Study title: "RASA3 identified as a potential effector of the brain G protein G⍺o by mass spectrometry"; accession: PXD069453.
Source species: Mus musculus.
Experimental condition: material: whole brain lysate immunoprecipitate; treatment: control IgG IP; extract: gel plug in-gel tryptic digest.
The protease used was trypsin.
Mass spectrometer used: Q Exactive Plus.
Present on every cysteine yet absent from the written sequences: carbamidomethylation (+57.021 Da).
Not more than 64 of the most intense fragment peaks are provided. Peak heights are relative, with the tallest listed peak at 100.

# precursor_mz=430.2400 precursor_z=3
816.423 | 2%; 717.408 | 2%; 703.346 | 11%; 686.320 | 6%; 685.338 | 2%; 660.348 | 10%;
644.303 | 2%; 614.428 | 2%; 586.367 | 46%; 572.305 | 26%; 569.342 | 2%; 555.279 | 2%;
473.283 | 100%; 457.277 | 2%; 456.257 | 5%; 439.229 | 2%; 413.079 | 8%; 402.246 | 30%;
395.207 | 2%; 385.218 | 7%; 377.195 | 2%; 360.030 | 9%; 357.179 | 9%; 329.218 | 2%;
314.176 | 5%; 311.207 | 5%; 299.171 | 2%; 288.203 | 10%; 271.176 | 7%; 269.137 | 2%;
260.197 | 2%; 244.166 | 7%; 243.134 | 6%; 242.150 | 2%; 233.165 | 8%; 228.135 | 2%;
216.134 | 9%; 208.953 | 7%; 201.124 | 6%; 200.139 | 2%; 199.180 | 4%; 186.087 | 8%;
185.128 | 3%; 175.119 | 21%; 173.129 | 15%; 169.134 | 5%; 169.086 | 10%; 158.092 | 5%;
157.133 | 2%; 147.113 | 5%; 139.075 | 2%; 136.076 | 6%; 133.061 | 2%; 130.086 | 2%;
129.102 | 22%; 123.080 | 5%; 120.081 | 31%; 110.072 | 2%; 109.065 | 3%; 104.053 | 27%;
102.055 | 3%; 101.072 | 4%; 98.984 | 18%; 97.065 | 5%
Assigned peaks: [(101.072, "immonium Q"), (104.053, "immonium M"), (157.133, "int(LA-CO)"), (158.092, "y(1)-NH3"), (175.119, "y(1)"), (185.128, "int(LA)"), (186.087, "int(AN)"), (200.139, "int(NL-CO)"), (216.134, "b(2)"), (228.135, "int(NL)"), (242.150, "int(LQ)"), (271.176, "y(2)-NH3"), (288.203, "y(2)"), (299.171, "int(LAN)"), (311.207, "b(3)-H2O"), (329.218, "b(3)"), (357.179, "int(LQD)"), (385.218, "y(3)-NH3"), (402.246, "y(3)"), (456.257, "y(4)-NH3"), (457.277, "b(4)"), (473.283, "y(4)"), (555.279, "b(5)-NH3"), (569.342, "y(5)-NH3"), (572.305, "b(5)"), (586.367, "y(5)"), (685.338, "b(6)-H2O"), (686.320, "b(6)-NH3"), (703.346, "b(6)"), (717.408, "y(6)"), (816.423, "b(7)")]
Proposed peptide: SKLQDMLANLR
Posterior probability: 0.98
Modifications: none; Formula: C54H97N17O17S; Calculated monoisotopic mass: 1287.6969 Da; Explained intensity: 62%; Bond coverage: 9 of 10; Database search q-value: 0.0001; Stretches of unproven order: S1-K2